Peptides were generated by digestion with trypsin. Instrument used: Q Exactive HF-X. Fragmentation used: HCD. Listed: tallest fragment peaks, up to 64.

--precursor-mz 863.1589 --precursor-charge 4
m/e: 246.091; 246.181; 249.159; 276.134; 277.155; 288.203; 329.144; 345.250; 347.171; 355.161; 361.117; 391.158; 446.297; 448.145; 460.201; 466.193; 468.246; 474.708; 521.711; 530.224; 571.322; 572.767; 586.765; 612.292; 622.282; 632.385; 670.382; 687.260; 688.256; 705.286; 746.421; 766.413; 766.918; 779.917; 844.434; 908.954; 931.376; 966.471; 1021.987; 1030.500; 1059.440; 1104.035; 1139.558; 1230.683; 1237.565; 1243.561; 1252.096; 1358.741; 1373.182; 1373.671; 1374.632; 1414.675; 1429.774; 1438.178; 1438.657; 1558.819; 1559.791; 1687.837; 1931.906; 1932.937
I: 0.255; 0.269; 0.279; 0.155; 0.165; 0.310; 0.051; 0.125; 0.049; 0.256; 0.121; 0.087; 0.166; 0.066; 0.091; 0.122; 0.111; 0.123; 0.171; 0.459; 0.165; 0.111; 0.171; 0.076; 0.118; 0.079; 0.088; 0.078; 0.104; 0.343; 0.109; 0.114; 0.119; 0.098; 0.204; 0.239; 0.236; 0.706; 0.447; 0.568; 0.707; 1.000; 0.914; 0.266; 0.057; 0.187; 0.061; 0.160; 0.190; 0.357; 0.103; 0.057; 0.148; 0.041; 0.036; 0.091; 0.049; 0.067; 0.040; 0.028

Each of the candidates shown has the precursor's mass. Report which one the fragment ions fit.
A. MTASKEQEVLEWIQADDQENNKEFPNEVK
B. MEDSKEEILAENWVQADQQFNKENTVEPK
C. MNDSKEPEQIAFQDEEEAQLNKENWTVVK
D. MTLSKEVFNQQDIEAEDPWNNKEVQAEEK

Select C (MNDSKEPEQIAFQDEEEAQLNKENWTVVK). Matched b and y ions per candidate: 2 for A, 0 for B, 27 for C and 0 for D.

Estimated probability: 0.99
Peak annotations:
  246.09 b2
  246.18 y2
  276.13 FQ internal
  329.14 EAQ internal
  345.25 y3
  347.17 AFQ internal
  355.16 PEQ internal
  361.12 b3
  391.16 FQD internal
  446.30 y4
  448.15 b4
  460.20 DSKE internal
  466.19 b8^2
  468.25 PEQI internal
  521.71 b9-NH3^2
  530.22 b9^2
  586.77 b10^2
  622.28 b11^2
  688.26 b6-NH3
  705.29 b6
  746.42 y6
  779.92 y13^2
  844.43 y14^2
  908.95 y15^2
  931.38 b8
  966.47 y16^2
  1021.99 y17-NH3^2
  1030.50 y17^2
  1059.44 b9
  1104.04 y18^2
  1139.56 y19^2
  1230.68 y10
  1243.56 b11
  1358.74 y11
  1373.18 y23^2
  1429.77 y12
  1558.82 y13